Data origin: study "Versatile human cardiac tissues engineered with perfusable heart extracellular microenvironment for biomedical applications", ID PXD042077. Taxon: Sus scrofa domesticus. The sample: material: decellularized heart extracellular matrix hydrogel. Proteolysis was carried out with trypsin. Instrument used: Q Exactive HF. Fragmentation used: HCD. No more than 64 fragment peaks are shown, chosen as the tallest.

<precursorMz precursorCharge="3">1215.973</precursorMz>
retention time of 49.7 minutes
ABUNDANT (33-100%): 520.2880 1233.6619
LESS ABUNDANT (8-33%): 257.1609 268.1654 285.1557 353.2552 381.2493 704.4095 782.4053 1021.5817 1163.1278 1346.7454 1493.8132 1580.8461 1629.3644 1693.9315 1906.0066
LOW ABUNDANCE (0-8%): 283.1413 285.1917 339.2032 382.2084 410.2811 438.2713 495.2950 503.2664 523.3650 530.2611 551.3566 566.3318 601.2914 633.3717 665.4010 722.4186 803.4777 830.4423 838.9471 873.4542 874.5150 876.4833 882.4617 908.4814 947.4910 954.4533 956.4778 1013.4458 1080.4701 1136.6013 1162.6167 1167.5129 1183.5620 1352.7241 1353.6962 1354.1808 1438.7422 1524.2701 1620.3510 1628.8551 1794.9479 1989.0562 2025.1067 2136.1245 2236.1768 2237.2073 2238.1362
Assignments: no ion series assigned
First choice: no reliable match
Neutral mass: 3644.897 Da